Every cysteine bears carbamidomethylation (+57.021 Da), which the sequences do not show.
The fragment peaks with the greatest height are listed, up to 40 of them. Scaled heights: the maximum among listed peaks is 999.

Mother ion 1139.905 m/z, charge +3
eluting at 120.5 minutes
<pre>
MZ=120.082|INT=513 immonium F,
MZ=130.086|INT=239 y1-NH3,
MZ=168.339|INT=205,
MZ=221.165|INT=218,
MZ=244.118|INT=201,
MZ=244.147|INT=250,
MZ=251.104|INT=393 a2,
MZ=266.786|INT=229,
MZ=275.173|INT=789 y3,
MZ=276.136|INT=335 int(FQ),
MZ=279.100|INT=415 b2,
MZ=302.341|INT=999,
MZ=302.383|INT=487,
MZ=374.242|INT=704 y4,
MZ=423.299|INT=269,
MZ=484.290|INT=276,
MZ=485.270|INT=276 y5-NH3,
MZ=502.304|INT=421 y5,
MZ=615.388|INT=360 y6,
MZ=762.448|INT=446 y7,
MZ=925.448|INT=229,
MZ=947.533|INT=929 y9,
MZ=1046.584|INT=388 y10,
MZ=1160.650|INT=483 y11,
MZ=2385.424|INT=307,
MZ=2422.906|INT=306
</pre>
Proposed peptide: DYSLGATLNNEQITTVDFFQNVNAFLQVGAK (90%)
Modifications: none
Theoretical neutral mass: 3416.6888 Da
Cleavages seen: 9 of 30
From protein: Non-selective voltage-gated ion channel 1 (POR1, P04840)
Position in protein: 175-205
Species: Saccharomyces cerevisiae
Stretches of unproven order: D1-Y2, S3-Q20, N23-A24, G29-K31

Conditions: The sample was sourced from Saccharomyces cerevisiae. Recorded for this sample: material: isolated mitochondria; extract: digitonin-solubilised protein complexes, blue native gel slice; fraction: gel slice 113. enzyme=trypsin. Analysis was carried out on Orbitrap Exploris 480.